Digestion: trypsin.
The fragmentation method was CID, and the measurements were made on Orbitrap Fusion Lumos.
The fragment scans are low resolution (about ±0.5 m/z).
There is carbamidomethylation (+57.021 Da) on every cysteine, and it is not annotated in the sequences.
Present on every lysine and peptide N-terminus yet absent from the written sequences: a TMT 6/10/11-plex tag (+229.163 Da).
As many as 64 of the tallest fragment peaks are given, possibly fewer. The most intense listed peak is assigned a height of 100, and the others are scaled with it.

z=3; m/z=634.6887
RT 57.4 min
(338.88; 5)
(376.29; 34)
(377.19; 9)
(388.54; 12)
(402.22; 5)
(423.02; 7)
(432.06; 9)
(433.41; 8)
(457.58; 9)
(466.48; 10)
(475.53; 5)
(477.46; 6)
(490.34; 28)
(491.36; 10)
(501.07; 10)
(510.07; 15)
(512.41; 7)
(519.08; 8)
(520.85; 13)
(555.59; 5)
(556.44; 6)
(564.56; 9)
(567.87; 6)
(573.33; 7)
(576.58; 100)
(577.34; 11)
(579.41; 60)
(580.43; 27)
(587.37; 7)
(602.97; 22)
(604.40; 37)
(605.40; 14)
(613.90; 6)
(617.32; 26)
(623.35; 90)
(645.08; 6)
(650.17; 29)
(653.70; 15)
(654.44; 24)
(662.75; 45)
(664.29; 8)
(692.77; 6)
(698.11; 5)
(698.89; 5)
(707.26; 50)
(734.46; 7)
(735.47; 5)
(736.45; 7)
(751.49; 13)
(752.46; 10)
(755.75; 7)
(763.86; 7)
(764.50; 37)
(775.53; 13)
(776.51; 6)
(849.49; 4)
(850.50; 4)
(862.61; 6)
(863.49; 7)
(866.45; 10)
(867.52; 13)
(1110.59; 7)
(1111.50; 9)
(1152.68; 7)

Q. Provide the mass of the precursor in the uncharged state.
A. Using (m/z − 1.00728) × 3, the mass is 1901.044 Da.

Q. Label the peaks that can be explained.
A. 376.29 -> y1; 490.34 -> y2; 604.40 -> y3; 751.49 -> y4; 866.45 -> y5; 477.46 -> y6^2+; 520.85 -> y7^2+; 564.56 -> y8^2+; 613.90 -> y9^2+; 662.75 -> y10^2+; 579.41 -> b3; 338.88 -> b4^2+; 775.53 -> b5; 388.54 -> b5^2+; 862.61 -> b6; 432.06 -> b6^2+; 475.53 -> b7^2+; 576.58 -> b9^2+; 650.17 -> b10^2+; 707.26 -> b11^2+; 763.86 -> b12^2+; 587.37 -> y3-NH3; 734.46 -> y4-NH3; 849.49 -> y5-NH3; 1110.59 -> y8-NH3; 510.07 -> b8-H2O^2+; 466.48 -> b7-H2O^2+ or b2; 377.19 -> y1 M+1; 491.36 -> y2 M+1; 580.43 -> b3 M+1; 605.40 -> y3 M+1; 776.51 -> b5 M+1

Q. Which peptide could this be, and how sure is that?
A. HVIPVSSSDFNNK, very strong, 99%